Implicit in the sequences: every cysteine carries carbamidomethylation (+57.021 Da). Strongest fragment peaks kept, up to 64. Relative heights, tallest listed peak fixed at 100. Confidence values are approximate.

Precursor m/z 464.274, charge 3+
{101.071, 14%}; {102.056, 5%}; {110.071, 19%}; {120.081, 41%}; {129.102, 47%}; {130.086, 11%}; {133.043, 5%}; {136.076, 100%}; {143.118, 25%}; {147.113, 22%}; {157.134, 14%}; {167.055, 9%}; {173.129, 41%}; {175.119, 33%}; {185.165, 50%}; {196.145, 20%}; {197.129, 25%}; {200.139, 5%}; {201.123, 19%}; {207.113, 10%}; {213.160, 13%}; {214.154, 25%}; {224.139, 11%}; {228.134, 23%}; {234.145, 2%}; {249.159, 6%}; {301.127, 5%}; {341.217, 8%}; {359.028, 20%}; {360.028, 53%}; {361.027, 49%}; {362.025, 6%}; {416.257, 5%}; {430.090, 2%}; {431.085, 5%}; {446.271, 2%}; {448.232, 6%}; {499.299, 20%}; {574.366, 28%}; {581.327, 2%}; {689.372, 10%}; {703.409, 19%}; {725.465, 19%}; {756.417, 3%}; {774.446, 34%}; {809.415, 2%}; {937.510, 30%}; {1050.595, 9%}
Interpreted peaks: immonium Q = 101.071, immonium E = 102.056, y1-H2O = 129.102, y1-NH3 = 130.086, immonium Y = 136.076, y1 = 147.113, a2 = 185.165, y3-NH3++ = 200.139, b2 = 213.160, b3 = 341.217, y5 = 574.366, y6 = 703.409, y7 = 774.446, y8 = 937.510, y9 = 1050.595
Best match: IVQLYAESALRK (very strong, 99%)
Modified residues: none; Molecular formula: C63H107N17O18; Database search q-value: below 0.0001; Order not fixed by the main ion series: I1-V2, S8-R11

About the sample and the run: The analysed material came from Arabidopsis thaliana. Conditions of this sample: strain: Col-0; material: roots; treatment: naphthyl acetic acid; dose: 5 µM; time: 3 days after treatment (17 days growth); medium: 0.3x Murashige and Skoog, 1% sucrose, liquid; extract: anti-GFP co-immunoprecipitation of crosslinked microsomes. The protease used was trypsin. MS instrument: Q Exactive.